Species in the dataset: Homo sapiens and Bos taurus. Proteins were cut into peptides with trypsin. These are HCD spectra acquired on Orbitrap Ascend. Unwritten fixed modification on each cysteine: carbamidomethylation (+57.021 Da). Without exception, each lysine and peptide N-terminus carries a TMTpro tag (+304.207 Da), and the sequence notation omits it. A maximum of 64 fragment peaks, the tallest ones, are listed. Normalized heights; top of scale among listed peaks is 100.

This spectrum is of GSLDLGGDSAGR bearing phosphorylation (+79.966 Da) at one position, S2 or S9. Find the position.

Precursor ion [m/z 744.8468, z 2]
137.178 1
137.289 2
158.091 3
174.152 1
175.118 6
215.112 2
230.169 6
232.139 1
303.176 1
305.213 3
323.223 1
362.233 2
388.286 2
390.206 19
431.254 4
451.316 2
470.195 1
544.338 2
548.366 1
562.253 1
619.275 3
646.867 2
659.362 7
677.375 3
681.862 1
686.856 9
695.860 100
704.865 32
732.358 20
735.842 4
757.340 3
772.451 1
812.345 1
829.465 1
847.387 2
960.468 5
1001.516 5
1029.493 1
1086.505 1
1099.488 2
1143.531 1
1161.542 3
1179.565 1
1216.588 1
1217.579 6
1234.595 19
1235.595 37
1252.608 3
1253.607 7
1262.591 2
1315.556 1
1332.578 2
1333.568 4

Ion evidence (y4 at 390.206, y8 at 732.358 and y10 at 960.468) fits S2, not S9. Modification site S2, peptide GS[+79.9663]LDLGGDSAGR.

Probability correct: 99%
Identified fragments: y1-NH3 at 158.091, y1 at 175.118, y2-NH3 at 215.112, y2 at 232.139, y3 at 303.176, whole tag at 305.213, b1 at 362.233, y4 at 390.206, b2-H3PO4 at 431.254, b3-H3PO4 at 544.338, y6 at 562.253, y7 at 619.275, b4-H3PO4 at 659.362, p-H3PO4++ at 695.860, y8 at 732.358, p-H2O++ at 735.842, b4 at 757.340, b5-H3PO4 at 772.451, b6-H3PO4 at 829.465, y9 at 847.387, y10 at 960.468, b8-H3PO4 at 1001.516, y11-H3PO4 at 1029.493, b8 at 1099.488